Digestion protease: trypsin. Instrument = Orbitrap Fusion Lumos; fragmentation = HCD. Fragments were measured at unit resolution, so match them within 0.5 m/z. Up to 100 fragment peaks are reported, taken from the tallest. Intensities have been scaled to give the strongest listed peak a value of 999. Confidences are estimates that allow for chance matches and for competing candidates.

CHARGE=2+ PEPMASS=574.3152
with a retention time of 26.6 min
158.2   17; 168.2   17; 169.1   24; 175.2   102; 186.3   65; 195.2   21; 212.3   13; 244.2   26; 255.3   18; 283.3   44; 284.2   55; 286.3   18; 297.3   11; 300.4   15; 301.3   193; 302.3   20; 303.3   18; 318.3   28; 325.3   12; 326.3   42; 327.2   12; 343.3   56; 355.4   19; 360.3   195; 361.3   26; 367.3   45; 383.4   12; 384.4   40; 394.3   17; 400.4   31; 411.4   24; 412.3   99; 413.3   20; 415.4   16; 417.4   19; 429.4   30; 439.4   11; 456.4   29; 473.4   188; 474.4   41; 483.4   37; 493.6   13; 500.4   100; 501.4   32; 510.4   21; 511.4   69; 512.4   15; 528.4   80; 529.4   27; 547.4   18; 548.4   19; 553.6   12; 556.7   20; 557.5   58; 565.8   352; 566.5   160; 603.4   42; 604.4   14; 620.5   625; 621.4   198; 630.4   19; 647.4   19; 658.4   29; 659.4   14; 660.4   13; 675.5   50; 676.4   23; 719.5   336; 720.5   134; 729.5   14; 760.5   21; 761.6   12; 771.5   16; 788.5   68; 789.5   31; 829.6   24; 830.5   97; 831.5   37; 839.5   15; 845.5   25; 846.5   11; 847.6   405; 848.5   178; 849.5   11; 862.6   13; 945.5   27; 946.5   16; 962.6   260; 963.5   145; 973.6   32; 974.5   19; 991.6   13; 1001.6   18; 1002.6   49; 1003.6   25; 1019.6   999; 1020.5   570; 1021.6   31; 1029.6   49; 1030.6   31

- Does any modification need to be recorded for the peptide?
  None.

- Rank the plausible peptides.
  KGDQVFLGQR - confident

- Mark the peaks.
  175.2 (y(1) +R) | 360.3 (y(3) +GQ) | 473.4 (y(4) +L) | 620.5 (y(5) +F) | 719.5 (y(6) +V) | 847.6 (y(7) +Q) | 962.6 (y(8) +D) | 1019.6 (y(9) +G) | 186.3 (b(2) +KG) | 301.3 (b(3) +D) | 429.4 (b(4) +Q) | 528.4 (b(5) +V) | 675.5 (b(6) +F) | 788.5 (b(7) +L) | 845.5 (b(8) +G) | 973.6 (b(9) +Q) | 343.3 (y(3)-NH3) | 456.4 (y(4)-NH3) | 603.4 (y(5)-NH3) | 829.6 (y(7)-H2O) | 830.5 (y(7)-NH3) | 1002.6 (y(9)-NH3) | 169.1 (b(2)-NH3) | 283.3 (b(3)-H2O) | 284.2 (b(3)-NH3) | 411.4 (b(4)-H2O) | 412.3 (b(4)-NH3) | 511.4 (b(5)-NH3) | 658.4 (b(6)-NH3) | 500.4 (a(5)) | 760.5 (a(7)) | 361.3 (y(3) isotope) | 413.3 (b(4)-NH3 isotope) | 474.4 (y(4) isotope) | 512.4 (b(5)-NH3 isotope) | 529.4 (b(5) isotope) | 604.4 (y(5)-NH3 isotope) | 621.4 (y(5) isotope) | 659.4 (b(6)-NH3 isotope) | 676.4 (b(6) isotope) | 720.5 (y(6) isotope) | 789.5 (b(7) isotope) | 831.5 (y(7)-NH3 isotope) | 846.5 (b(8) isotope) | 848.5 (y(7) isotope) | 963.5 (y(8) isotope) | 974.5 (b(9) isotope) | 1003.6 (y(9)-NH3 isotope) | 1020.5 (y(9) isotope)

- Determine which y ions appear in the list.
  y1, y3, y4, y5, y6, y7, y8 and y9.

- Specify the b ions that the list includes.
  b2, b3, b4, b5, b6, b7, b8 and b9.

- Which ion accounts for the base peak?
  m/z: 1019.6 | Ion: y(9) | Description: the last 9 residues (GDQVFLGQR), charge 1+

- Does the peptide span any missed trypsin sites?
  Cleavage did not occur after K1; the total is 1.